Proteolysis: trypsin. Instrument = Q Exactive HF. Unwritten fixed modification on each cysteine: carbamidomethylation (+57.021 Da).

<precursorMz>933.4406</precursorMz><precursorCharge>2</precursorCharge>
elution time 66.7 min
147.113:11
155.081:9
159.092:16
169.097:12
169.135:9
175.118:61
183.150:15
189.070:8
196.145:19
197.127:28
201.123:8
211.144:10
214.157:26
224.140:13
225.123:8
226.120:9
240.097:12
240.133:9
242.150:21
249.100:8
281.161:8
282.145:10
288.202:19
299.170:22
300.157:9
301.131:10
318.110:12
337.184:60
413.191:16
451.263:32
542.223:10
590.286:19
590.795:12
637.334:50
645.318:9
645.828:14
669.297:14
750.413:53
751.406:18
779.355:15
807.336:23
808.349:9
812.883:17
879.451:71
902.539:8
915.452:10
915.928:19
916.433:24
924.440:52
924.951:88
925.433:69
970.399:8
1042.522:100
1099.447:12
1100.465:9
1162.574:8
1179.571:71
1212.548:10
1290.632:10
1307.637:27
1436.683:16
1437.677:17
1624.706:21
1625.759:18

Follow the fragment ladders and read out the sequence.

Taking the precursor at m/z 933.4406 with its charge of 2+, we get a neutral mass of 1864.867 Da.

The y ladder begins at 19.018 (water plus a proton) and is read from the C-terminus:
y1 175.118: +156.100 = R
y2 288.202: +113.084 = L/I
y3 451.263: +163.061 = Y
y? 637.334: +186.071 = a gap, perhaps W, or A + D, or E + G
y? 750.413: +113.079 = L/I
y? 879.451: +129.038 = E
y? 1042.522: +163.071 = Y
y? 1179.571: +137.049 = H
y? 1307.637: +128.066 = Q
y? 1436.683: +129.046 = E
The last y ion falls 429.19 short of MH+, which corresponds to a gap of unknown composition

b ions: N-terminus first, starting mass one proton (1.007):
b2 242.150: +241.143 = a gap, perhaps L/I + Q
b3 299.170: +57.020 = G

From b 299.170, y 1436.683 and the neutral mass: 131.03 = M

Partial sequence: [gap 241.143]GMEQHYEL[gap 186.071]YLR. Any L could be I.

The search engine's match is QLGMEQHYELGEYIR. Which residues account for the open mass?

241.143 = QL (calculated 241.143)
186.071 = GE (calculated 186.064)
Whole peptide: calculated 1864.878 Da, measured 1864.867.

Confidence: high
Peak annotations: 175.118 (y1) | 189.070 (internal-GM) | 214.157 (a2) | 224.140 (b2-H2O) | 225.123 (b2-NH3) | 242.150 (b2) | 281.161 (b3-H2O) | 282.145 (b3-NH3) | 288.202 (y2) | 299.170 (b3) | 300.157 (internal-ELG) | 301.131 (internal-HY) | 318.110 (internal-GME) | 413.191 (b4-NH3) | 451.263 (y3) | 542.223 (b5-NH3) | 590.286 (y9++) | 637.334 (y5) | 645.318 (y10-H2O++) | 669.297 (b6-H2O) | 750.413 (y6) | 807.336 (b7-NH3) | 812.883 (y13++) | 879.451 (y7) | 924.440 (parent-H2O++) | 924.951 (parent-NH3++) | 970.399 (b8-NH3) | 1042.522 (y8) | 1099.447 (b9-NH3) | 1162.574 (y9-NH3) | 1179.571 (y9) | 1212.548 (b10-NH3) | 1290.632 (y10-NH3) | 1307.637 (y10) | 1436.683 (y11) | 1437.677 (y11 M+1)